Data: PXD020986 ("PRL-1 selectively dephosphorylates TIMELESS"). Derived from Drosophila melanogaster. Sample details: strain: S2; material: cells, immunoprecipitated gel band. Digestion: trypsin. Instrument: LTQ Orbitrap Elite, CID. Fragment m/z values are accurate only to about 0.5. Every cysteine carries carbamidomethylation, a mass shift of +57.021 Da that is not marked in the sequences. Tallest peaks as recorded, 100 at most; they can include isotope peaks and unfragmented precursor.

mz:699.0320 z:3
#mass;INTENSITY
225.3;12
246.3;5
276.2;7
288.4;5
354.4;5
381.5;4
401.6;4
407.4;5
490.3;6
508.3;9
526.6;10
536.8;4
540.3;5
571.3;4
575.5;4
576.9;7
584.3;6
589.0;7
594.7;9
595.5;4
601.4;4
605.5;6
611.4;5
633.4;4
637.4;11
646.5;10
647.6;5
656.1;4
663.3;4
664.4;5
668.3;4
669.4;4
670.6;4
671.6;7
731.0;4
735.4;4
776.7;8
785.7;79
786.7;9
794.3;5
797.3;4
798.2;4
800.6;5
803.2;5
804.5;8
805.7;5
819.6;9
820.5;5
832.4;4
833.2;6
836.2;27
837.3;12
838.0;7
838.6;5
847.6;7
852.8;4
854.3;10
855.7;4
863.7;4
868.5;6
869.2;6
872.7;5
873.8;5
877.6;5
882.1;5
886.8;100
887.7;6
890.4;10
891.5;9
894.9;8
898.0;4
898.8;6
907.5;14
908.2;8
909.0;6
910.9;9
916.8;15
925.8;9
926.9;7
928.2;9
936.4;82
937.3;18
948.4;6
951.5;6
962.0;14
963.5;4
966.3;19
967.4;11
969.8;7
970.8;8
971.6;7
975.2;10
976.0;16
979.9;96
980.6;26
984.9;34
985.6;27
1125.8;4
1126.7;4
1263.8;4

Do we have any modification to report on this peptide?
No, none to report.

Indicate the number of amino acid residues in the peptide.
Length: 20 residues.

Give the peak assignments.
637.4: y(12)^2+; 785.7: y(15)^2+ +PAQ; 836.2: y(16)^2+ +T; 886.8: y(17)^2+ +T; 936.4: y(18)^2+ +V; 979.9: y(19)^2+ +S; 225.3: b(2) +HS; 526.6: b(5) +VTT; 803.2: b(15)^2+; 925.8: b(18)^2+ +SAS; 975.2: b(19)^2+ +V; 601.4: y(6)-H2O; 970.8: y(19)-H2O^2+; 508.3: b(5)-H2O; 605.5: b(6)-H2O; 804.5: b(8)-H2O; 594.7: b(11)-H2O^2+; 916.8: b(18)-H2O^2+; 966.3: b(19)-H2O^2+

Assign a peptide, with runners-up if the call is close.
HSVTTPAQVQRPSSQSASVK - almost certain, 99%